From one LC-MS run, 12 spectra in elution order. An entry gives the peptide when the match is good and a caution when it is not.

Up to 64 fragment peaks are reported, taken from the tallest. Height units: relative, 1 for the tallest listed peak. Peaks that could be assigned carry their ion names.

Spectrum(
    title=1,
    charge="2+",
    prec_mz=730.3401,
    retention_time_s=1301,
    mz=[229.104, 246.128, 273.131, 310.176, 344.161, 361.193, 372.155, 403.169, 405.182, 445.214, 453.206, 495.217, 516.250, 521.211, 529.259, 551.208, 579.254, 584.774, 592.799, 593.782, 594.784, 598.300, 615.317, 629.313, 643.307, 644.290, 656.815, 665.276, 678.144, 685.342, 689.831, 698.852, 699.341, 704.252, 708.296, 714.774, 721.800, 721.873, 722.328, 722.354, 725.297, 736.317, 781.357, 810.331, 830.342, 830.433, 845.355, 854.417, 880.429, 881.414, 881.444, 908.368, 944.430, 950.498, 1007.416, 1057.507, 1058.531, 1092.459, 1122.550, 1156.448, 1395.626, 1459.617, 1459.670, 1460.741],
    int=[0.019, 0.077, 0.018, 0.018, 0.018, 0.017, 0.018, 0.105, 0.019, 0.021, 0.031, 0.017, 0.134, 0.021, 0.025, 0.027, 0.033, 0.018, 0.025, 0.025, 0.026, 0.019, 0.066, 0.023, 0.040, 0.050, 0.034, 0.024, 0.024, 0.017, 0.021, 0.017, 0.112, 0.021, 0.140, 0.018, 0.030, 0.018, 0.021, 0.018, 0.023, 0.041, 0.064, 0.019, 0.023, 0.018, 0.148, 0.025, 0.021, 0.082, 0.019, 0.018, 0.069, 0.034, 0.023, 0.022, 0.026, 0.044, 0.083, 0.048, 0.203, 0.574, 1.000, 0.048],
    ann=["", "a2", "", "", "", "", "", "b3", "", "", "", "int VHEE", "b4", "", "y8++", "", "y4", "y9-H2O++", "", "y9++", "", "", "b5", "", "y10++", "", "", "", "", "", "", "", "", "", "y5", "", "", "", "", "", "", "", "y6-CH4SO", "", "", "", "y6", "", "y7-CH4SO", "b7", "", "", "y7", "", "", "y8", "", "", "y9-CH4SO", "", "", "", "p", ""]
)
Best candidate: C[Propionamide]VELVHEEM[Oxidation]QR
Estimated confidence: 99%
Close rivals: -
Bonds covered: 7 of 10 | Protein's organism: Homo sapiens | Order taken from the database: E8-R11

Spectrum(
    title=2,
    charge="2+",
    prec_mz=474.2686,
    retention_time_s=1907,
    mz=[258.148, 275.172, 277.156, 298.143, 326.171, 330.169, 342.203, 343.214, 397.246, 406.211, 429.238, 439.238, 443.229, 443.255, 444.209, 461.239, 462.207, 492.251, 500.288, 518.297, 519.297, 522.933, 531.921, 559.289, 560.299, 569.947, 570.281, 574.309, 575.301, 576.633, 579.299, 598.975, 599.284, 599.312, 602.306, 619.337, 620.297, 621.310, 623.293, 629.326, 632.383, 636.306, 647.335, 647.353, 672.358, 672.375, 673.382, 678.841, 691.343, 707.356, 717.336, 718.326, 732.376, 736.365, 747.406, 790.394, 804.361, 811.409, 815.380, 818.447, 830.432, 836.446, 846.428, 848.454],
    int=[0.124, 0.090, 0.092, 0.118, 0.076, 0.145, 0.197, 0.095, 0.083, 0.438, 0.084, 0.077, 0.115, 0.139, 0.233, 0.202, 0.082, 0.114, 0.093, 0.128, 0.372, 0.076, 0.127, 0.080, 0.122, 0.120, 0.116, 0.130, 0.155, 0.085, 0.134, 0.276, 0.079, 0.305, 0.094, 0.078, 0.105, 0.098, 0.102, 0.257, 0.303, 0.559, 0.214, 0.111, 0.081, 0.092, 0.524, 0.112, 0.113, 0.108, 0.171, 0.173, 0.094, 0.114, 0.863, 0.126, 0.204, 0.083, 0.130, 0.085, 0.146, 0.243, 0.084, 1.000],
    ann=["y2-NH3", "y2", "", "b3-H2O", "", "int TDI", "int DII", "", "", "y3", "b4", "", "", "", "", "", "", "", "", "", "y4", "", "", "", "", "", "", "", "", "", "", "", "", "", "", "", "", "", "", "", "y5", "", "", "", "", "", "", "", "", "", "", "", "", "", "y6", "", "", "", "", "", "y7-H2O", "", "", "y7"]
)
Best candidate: VTDIIMQK
Estimated confidence: 99%
Close rivals: -
Bonds covered: 6 of 7 | Protein's organism: Homo sapiens | Order taken from the database: Q7-K8

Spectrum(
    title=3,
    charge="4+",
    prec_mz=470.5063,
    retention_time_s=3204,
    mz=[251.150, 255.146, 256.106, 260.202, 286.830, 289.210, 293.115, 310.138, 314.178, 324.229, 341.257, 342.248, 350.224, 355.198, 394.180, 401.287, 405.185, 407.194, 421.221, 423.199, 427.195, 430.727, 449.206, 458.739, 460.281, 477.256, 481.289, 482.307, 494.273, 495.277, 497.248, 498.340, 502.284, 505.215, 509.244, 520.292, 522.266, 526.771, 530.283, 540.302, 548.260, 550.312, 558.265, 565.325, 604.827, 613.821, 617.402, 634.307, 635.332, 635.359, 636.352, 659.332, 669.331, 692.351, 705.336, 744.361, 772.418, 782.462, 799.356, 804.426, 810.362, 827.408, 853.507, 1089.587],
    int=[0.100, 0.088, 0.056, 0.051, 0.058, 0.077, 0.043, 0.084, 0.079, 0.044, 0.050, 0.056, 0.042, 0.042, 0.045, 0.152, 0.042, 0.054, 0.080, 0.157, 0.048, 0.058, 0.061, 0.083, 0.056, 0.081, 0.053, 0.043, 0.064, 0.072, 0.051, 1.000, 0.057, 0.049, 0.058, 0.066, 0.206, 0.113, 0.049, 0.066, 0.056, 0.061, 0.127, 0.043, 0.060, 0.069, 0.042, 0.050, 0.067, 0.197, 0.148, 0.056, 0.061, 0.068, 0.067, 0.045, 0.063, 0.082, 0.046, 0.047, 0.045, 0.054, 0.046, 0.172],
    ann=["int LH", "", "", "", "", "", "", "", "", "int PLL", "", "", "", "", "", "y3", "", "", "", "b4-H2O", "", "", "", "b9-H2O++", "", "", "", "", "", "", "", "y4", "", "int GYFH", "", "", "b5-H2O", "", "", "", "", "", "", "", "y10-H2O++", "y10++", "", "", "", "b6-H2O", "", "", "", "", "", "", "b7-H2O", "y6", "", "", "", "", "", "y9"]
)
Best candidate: QPQSVLHSGYFHPLLR
Estimated confidence: 90%
Close rivals: -
Bonds covered: 5 of 15 | Protein's organism: Homo sapiens | Order taken from the database: Q1-L6, S8-Y10, F11-H12, L14-R16

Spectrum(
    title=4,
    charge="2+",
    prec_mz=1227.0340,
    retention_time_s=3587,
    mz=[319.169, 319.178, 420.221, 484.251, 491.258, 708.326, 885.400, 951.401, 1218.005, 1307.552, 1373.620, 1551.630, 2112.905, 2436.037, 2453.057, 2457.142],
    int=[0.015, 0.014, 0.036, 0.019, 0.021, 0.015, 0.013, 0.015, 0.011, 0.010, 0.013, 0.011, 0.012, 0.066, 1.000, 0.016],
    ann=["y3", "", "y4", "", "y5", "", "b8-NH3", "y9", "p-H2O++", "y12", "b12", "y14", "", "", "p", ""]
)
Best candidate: QILEMSAEEDNLEEDDTATSGR
Estimated confidence: 90%
Close rivals: -
Bonds covered: 7 of 21 | Protein's organism: Homo sapiens | Order taken from the database: Q1-E8, E9-D10, N11-L12, E14-T17, S20-R22

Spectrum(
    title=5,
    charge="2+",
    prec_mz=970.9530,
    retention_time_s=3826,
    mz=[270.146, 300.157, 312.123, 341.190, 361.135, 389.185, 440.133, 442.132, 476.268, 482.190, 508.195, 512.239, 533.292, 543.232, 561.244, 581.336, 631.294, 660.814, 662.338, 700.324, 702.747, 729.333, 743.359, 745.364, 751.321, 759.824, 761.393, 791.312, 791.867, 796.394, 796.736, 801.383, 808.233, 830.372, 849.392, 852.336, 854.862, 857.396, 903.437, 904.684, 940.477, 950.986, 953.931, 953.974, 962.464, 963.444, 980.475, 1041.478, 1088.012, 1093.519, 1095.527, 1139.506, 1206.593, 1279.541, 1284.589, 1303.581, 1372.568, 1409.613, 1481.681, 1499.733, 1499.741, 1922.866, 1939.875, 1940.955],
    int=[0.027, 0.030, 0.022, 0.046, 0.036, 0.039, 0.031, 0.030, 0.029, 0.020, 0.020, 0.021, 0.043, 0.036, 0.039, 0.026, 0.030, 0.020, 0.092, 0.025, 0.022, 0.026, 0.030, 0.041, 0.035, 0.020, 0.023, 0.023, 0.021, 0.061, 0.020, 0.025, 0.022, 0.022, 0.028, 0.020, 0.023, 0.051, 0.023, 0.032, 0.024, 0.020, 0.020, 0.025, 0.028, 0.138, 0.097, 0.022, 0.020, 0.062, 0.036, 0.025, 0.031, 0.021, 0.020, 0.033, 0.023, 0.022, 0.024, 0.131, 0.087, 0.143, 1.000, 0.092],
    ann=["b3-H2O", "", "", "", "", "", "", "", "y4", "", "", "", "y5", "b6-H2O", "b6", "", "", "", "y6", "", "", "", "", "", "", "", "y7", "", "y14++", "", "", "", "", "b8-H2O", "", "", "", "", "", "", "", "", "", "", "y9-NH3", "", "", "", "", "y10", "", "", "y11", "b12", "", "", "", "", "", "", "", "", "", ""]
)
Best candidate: ISSASDC[Propionamide]INSMVEGSELK
Estimated confidence: 90%
Close rivals: -
Bonds covered: 8 of 17 | Protein's organism: Homo sapiens | Order taken from the database: I1-A4, S5-D6, N9-M11, S15-K18

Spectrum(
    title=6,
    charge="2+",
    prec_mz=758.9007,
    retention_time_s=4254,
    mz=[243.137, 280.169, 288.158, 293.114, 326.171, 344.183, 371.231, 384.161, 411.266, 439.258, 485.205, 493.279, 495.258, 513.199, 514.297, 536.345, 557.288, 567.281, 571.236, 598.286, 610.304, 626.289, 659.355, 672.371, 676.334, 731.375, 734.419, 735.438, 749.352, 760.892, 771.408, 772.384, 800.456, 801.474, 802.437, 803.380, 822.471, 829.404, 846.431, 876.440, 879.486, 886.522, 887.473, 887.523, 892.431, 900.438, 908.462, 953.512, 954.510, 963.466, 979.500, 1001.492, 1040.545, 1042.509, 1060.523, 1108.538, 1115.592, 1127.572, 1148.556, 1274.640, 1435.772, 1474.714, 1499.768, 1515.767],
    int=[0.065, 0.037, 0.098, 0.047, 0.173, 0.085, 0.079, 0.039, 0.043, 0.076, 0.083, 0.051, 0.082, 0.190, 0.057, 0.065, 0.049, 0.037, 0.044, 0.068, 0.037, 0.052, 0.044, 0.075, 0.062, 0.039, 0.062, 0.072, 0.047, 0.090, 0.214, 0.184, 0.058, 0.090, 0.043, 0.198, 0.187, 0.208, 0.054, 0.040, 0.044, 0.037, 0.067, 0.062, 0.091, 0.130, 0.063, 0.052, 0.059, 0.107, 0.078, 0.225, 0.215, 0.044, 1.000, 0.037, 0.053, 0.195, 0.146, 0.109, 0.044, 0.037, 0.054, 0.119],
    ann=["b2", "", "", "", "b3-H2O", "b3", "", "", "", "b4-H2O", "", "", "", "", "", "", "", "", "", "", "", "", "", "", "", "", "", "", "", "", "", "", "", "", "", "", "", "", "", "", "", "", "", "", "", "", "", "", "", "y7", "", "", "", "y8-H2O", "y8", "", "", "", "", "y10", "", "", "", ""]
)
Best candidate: IETLPPELFQC[Propionamide]R
Estimated confidence: 90%
Close rivals: -
Bonds covered: 4 of 11 | Protein's organism: Homo sapiens | Order taken from the database: I1-E2, P6-R12
Probable second peptide in the scan: EDFSSMSAQLLYK (2+), giving y4 536.345, y6 735.438, y7 822.471, y8 953.512, y9 1040.545, y10 1127.572

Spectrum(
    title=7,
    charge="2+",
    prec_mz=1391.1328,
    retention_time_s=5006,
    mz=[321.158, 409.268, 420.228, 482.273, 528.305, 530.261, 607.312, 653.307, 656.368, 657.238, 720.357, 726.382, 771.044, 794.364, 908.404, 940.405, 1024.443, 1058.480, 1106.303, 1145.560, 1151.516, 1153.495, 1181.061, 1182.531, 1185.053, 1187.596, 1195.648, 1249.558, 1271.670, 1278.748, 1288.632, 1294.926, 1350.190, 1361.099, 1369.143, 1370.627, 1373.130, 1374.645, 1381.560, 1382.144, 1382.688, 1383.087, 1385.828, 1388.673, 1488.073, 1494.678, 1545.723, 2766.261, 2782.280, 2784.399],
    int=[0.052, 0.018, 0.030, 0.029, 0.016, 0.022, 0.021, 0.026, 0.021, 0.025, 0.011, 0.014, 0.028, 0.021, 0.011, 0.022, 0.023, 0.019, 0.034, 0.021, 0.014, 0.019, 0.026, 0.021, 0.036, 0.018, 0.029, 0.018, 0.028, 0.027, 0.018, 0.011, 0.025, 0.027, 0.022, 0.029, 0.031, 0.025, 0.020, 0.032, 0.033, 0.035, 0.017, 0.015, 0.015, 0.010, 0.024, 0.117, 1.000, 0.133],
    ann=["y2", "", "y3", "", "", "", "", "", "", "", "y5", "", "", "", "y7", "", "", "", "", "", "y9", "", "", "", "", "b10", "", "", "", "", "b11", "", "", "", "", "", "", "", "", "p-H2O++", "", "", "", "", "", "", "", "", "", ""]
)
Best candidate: VWQIQSC[Propionamide]SALTGEGVQDGMNWVC[Propionamide]K
Estimated confidence: 90%
Close rivals: -
Bonds covered: 7 of 23 | Protein's organism: Homo sapiens | Order taken from the database: V1-L10, G12-V15, Q16-D17, G18-M19, N20-W21, C23-K24

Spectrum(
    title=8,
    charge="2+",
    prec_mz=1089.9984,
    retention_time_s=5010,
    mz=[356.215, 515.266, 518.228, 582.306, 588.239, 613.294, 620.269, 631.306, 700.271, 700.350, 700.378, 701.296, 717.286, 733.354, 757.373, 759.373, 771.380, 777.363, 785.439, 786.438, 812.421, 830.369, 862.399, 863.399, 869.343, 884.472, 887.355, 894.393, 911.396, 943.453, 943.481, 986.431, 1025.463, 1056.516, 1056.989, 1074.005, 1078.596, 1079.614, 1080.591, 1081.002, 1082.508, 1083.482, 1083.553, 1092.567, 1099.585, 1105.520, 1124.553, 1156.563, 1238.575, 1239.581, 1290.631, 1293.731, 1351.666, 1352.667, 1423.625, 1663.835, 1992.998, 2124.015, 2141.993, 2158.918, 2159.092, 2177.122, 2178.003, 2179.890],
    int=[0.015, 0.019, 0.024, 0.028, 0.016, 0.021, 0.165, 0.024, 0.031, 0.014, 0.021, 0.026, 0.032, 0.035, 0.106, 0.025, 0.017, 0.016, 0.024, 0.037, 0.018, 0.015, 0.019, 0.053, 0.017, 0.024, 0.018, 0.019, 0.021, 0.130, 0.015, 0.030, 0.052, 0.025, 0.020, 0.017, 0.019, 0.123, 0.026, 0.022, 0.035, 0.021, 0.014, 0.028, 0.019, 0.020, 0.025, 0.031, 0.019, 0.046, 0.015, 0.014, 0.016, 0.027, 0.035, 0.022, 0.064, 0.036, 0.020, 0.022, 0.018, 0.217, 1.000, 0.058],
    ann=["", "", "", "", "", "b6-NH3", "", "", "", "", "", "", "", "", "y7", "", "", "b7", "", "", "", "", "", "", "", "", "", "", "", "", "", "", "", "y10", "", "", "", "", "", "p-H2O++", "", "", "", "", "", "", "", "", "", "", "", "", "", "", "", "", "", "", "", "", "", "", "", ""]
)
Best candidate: NGMTLLM[Oxidation]MGSADALPEEPSAK
Estimated confidence: 55%
Close rivals: none of these - 45%

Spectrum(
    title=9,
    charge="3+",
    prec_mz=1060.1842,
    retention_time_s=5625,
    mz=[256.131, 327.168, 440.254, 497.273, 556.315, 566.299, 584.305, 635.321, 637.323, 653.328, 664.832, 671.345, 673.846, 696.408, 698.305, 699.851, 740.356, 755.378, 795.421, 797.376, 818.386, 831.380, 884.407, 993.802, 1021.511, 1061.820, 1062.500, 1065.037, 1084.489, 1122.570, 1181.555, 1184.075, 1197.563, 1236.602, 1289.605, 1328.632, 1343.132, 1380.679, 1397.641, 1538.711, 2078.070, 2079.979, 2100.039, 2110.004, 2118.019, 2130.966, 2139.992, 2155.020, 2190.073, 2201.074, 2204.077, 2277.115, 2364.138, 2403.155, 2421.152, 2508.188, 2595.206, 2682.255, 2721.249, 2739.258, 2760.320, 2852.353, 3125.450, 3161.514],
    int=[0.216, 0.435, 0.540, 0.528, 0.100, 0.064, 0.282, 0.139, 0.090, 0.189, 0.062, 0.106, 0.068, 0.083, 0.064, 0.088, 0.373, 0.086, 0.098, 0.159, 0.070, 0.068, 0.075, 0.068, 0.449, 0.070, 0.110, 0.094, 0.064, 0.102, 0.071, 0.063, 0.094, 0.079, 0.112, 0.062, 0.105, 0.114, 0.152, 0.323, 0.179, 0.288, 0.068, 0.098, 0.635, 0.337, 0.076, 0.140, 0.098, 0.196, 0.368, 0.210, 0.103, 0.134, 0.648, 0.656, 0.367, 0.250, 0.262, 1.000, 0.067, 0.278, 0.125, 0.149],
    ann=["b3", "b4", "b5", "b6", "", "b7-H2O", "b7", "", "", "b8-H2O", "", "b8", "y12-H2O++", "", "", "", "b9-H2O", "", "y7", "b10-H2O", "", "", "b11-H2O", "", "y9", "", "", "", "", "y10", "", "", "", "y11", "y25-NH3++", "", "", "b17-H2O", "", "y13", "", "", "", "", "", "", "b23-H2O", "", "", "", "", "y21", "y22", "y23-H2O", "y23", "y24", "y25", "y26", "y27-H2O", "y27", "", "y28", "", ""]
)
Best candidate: [Acetyl]-AAAALGSSSGSASPAVAELC[Propionamide]QNTPETFLEASK
Estimated confidence: 90%
Close rivals: -
Bonds covered: 14 of 31 | Protein's organism: Homo sapiens | Order taken from the database: A1-A3, A12-L19, C20-Q21, P24-E25, T26-K32

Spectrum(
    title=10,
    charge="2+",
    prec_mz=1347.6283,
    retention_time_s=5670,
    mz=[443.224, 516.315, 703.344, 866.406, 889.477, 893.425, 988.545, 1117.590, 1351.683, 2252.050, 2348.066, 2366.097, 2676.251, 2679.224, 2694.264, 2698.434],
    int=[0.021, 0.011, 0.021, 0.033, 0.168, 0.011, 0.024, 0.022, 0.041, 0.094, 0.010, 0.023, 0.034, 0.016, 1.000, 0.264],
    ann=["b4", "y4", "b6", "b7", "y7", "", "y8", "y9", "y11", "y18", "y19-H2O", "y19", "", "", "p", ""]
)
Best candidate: NTLNPYYNESFSFEVPFEQIQK
Estimated confidence: 90%
Close rivals: -
Bonds covered: 9 of 21 | Protein's organism: Homo sapiens | Order taken from the database: N1-L3, P5-Y6, N8-F11, S12-F13, P16-E18, Q19-K22

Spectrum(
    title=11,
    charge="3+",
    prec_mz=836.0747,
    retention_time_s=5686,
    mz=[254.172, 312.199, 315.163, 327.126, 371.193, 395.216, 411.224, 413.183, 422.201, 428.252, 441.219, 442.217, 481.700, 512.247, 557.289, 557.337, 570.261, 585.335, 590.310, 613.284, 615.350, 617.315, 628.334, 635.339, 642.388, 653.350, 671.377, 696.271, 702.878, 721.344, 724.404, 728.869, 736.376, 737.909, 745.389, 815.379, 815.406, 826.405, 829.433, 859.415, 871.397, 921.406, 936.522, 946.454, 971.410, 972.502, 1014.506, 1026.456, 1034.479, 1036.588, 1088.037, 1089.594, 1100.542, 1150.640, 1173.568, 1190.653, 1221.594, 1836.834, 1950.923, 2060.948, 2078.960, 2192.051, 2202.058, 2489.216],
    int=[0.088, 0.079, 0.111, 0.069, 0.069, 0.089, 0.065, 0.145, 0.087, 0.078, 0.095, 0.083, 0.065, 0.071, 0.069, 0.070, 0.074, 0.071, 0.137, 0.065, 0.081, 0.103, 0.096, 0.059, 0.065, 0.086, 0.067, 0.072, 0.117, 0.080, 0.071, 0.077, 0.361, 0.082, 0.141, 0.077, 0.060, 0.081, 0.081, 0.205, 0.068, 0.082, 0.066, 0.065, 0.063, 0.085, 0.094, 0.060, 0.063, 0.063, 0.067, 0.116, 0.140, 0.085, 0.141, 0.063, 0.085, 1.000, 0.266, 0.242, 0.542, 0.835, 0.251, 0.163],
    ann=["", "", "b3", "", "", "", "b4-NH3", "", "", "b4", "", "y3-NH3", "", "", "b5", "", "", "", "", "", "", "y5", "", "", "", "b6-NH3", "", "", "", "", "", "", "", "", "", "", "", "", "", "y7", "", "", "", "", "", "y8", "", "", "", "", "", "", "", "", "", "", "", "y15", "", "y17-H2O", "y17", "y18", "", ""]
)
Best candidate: NSLIELPDDYSC[Propionamide]LLNQASHFR
Estimated confidence: 90%
Close rivals: -
Bonds covered: 7 of 20 | Protein's organism: Homo sapiens | Order taken from the database: N1-L3, P7-L13, N15-Q16, A17-R21

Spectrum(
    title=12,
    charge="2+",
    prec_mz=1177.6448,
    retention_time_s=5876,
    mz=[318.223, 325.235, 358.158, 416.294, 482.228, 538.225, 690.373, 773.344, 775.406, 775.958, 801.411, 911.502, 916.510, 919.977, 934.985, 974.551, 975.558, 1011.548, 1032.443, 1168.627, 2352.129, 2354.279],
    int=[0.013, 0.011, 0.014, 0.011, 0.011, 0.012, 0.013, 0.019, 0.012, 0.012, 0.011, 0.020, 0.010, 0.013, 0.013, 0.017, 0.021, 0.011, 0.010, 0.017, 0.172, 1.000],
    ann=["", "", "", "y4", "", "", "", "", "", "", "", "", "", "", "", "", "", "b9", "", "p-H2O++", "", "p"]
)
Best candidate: [Gln->pyro-Glu]-QKVPDVLFTTIDLPTDATVIGK
Estimated confidence: 60%
Close rivals: none of these - 40%

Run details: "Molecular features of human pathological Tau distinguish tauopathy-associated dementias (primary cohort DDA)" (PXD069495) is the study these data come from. Species of origin: Homo sapiens. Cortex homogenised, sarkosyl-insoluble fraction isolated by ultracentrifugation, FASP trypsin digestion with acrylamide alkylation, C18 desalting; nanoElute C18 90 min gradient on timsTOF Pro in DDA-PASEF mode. The sample: material: cerebral cortex; clinical group: chronic traumatic encephalopathy; extract: sarkosyl-insoluble fraction. Protein digestion was performed with trypsin. Source instrument: timsTOF Pro.